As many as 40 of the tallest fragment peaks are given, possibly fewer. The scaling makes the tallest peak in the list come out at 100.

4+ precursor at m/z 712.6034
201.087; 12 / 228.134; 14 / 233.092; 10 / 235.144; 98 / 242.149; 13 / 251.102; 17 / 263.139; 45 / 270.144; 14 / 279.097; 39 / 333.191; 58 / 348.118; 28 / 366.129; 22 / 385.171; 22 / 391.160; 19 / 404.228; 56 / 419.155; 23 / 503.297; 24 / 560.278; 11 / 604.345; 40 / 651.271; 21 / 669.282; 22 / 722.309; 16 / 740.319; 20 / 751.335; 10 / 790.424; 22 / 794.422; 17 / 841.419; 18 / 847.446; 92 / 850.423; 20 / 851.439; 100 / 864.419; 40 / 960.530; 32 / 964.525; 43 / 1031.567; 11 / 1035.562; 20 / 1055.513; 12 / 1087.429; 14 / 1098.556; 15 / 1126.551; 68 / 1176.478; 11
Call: YVLTGRYDSAPATDGSGTALGW(kyn)TVAWK
Certainty: unlikely
Observed mass: 2846.384 Da
Fragment assignments:
201.087; 12 "n/a" / 228.134; 14 "n/a" / 233.092; 10 "n/a" / 235.144; 98 "a2" / 242.149; 13 "internal ALG" / 251.102; 17 "internal YD-CO" / 263.139; 45 "b2" / 270.144; 14 "internal PAT" / 279.097; 39 "internal YD" / 333.191; 58 "y2" / 348.118; 28 "internal YDS-H2O" / 366.129; 22 "internal YDS" / 385.171; 22 "internal PATD" / 391.160; 19 "n/a" / 404.228; 56 "y3" / 419.155; 23 "n/a" / 503.297; 24 "y4" / 560.278; 11 "n/a" / 604.345; 40 "y5" / 651.271; 21 "n/a" / 669.282; 22 "n/a" / 722.309; 16 "n/a" / 740.319; 20 "n/a" / 751.335; 10 "n/a" / 790.424; 22 "n/a" / 794.422; 17 "y6" / 841.419; 18 "n/a" / 847.446; 92 "n/a" / 850.423; 20 "n/a" / 851.439; 100 "y7" / 864.419; 40 "n/a" / 960.530; 32 "n/a" / 964.525; 43 "y8" / 1031.567; 11 "n/a" / 1035.562; 20 "y9" / 1055.513; 12 "b9" / 1087.429; 14 "n/a" / 1098.556; 15 "a10" / 1126.551; 68 "b10" / 1176.478; 11 "n/a"

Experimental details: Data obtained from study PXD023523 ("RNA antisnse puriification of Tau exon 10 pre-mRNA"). Sample: Homo sapiens. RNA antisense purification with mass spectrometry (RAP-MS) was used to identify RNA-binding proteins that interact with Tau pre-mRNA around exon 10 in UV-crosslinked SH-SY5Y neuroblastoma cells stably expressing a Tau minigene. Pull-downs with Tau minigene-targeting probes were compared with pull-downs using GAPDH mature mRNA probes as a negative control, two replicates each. Protease: trypsin. The instrument was Q Exactive HF, and the fragmentation method was HCD.